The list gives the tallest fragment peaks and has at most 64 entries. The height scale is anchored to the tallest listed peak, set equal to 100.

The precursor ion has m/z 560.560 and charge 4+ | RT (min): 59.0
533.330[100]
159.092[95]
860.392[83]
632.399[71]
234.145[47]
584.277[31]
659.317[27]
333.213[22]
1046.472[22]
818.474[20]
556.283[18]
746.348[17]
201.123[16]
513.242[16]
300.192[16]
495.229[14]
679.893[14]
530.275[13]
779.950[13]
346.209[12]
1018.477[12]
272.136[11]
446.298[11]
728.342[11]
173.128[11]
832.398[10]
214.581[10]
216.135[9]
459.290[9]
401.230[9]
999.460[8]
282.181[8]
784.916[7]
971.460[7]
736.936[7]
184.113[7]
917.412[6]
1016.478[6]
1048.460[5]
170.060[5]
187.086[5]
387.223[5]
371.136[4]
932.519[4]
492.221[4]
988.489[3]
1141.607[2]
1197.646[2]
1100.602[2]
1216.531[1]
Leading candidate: RDPGSAPSLGDRVPYVIIGAAK
Posterior probability: 90%
Mods: none
Formula: C99H163N29O30
Bonds covered: 7 of 21
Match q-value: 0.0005
Protein match: DNA polymerase delta catalytic subunit (Pold1, P52431)
Position in protein: 908-929
Protein's organism: Mus musculus
Neutral mass: 2238.211 Da
Residues whose order the peaks leave open: R1-D2, P3-S5, S8-L9, G10-I17, G19-K22
Peak assignments:
533.330[100] ?
159.092[95] ?
860.392[83] ?
632.399[71] ?
234.145[47] ?
584.277[31] b6
659.317[27] ?
333.213[22] ?
1046.472[22] ?
818.474[20] ?
556.283[18] a6
746.348[17] ?
201.123[16] y2-NH3
513.242[16] b5
300.192[16] ?
495.229[14] b5-H2O
679.893[14] y13(2+)
530.275[13] ?
779.950[13] y15(2+)
346.209[12] y4
1018.477[12] ?
272.136[11] b2
446.298[11] ?
728.342[11] ?
173.128[11] ?
832.398[10] ?
214.581[10] ?
216.135[9] ?
459.290[9] y5
401.230[9] ?
999.460[8] ?
282.181[8] ?
784.916[7] ?
971.460[7] ?
736.936[7] ?
184.113[7] ?
917.412[6] ?
1016.478[6] ?
1048.460[5] ?
170.060[5] ?
187.086[5] ?
387.223[5] ?
371.136[4] ?
932.519[4] ?
492.221[4] ?
988.489[3] ?
1141.607[2] ?
1197.646[2] ?
1100.602[2] ?
1216.531[1] ?
Further peaks fit a co-eluting peptide: LREMESNWVSLVSK, charge 3, m/z 559.96; its peaks: y2 234.145, y3 333.213, y4 446.298, b4 530.275, y5 533.330, y6 632.399, b5 659.317, b6 746.348, y7 818.474, b7 860.392, y8 932.519, b8 1046.472

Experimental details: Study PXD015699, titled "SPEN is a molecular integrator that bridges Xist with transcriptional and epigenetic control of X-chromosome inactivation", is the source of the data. The origin of the sample is Mus musculus. Sample conditions: material: nuclear extract; extract: GFP-trap immunoprecipitate. The sample was digested using trypsin. Instrument used: Q Exactive HF-X. Fragmentation used: HCD.